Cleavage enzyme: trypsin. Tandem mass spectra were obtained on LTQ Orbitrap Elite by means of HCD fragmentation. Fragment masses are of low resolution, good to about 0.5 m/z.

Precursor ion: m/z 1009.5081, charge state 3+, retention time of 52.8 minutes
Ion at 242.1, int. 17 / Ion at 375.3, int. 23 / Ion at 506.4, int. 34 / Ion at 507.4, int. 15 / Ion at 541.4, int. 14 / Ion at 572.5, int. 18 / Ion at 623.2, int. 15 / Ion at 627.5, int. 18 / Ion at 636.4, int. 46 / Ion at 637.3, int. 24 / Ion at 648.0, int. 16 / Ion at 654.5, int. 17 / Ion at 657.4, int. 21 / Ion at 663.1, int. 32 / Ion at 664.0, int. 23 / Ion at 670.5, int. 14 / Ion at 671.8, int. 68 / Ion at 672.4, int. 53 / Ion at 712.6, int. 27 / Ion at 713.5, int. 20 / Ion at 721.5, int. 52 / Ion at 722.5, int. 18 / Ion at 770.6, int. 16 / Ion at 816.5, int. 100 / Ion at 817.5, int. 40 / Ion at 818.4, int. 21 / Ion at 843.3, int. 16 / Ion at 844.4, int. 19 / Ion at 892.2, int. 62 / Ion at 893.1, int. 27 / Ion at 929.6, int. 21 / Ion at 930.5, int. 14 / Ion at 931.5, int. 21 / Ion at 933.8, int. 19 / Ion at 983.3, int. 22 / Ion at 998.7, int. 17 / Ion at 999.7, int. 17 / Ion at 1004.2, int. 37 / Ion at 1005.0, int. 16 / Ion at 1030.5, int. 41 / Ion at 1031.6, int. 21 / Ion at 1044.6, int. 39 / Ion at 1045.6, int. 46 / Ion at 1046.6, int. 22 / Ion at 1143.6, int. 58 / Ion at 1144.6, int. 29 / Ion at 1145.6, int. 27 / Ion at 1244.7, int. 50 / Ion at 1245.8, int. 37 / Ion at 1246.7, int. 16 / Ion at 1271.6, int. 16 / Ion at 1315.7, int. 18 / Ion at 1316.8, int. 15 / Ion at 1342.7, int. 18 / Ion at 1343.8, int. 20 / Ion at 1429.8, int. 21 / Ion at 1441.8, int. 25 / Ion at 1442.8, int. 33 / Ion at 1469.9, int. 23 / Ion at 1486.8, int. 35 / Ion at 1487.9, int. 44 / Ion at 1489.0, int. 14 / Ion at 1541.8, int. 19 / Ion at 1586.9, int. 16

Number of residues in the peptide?
It contains 28 residues.

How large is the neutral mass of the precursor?
With 1.00728 as the proton mass, (m/z − 1.00728) × 3 = 3025.502 Da.

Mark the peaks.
{"375.3": "y3+", "506.4": "y4+", "507.4": "y4+ isotope", "572.5": "b10++ or y10++", "623.2": "y11++", "636.4": "b11++", "671.8": "b12++", "721.5": "b13++", "816.5": "y7+", "817.5": "y7+ isotope", "843.3": "y16++", "844.4": "b7+", "892.2": "b17++", "929.6": "y8+", "930.5": "y8+ isotope", "931.5": "b8+", "933.8": "b18-H2O++ or y18-H2O++", "1030.5": "b9+", "1031.6": "b9+ isotope", "1044.6": "y9+", "1143.6": "y10+ or b10+", "1244.7": "y11+", "1245.8": "y11+ isotope", "1271.6": "b11+", "1315.7": "y12+", "1316.8": "y12+ isotope", "1342.7": "b12+", "1429.8": "y13+", "1441.8": "b13+", "1486.8": "y14+"}

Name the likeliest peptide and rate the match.
- AERDNEESVIQAVVGNATVDIPNVMVEK	confident, 99%

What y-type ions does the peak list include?
y3, y4, y7, y8, y9, y11, y12, y13, y14 and y16.

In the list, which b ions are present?
b7, b8, b9, b11, b12, b13 and b17.